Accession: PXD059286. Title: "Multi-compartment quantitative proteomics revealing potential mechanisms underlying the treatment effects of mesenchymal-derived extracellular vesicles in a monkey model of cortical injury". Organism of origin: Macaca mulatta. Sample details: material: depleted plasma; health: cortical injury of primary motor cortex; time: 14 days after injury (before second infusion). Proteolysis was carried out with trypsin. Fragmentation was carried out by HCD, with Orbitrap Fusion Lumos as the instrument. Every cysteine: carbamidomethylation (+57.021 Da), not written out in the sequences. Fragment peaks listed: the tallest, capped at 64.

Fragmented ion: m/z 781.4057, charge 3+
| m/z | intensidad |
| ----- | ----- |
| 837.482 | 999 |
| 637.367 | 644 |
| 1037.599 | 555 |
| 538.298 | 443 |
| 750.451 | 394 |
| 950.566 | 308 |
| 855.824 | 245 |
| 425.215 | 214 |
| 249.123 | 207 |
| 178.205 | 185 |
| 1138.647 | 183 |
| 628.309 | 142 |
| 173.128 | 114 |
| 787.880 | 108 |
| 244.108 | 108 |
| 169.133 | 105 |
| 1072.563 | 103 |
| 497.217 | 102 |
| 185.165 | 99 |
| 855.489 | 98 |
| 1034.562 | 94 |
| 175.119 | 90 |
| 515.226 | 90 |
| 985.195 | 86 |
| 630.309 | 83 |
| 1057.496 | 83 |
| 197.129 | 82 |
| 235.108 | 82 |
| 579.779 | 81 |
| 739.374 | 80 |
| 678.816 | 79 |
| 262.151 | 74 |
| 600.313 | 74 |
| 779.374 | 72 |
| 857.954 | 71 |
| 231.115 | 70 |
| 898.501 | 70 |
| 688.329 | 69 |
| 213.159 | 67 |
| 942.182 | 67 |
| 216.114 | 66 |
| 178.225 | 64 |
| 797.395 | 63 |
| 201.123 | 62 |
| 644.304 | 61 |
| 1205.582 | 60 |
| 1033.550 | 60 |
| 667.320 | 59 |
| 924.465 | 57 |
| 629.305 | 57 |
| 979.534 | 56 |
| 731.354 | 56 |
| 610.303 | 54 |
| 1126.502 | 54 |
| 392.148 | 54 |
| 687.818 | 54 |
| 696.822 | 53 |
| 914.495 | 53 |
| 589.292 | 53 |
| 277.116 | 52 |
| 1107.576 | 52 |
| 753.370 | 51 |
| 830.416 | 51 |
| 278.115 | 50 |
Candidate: EFTHLGKEDFTSLSLVLYSR
Reliability: confident
Mods: none | Elemental formula: C107H164N26O33 | Theoretical neutral mass: 2341.1954 Da | Intensity explained: 69% | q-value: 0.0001 | Stretches of unproven order: E1-F2, T3-H4, G6-D9
Interpreted peaks: 173.128: int SL-CO; 175.119: y1; 185.165: int LV-CO; 201.123: int SL; 213.159: int LV; 249.123: a2; 262.151: y2; 277.116: b2; 392.148: int EDF; 425.215: y3; 497.217: b4-H2O; 515.226: b4; 538.298: y4; 600.313: a5; 610.303: b5-H2O; 628.309: b5; 637.367: y5; 644.304: b11-H2O++; 667.320: b6-H2O; 687.818: b12-H2O++; 696.822: b12++; 750.451: y6; 753.370: b13++; 787.880: b14-H2O++; 837.482: y7; 857.954: y15++; 914.495: y16++; 924.465: b8-H2O; 950.566: y8; 1033.550: y18++; 1037.599: y9; 1057.496: b9; 1138.647: y10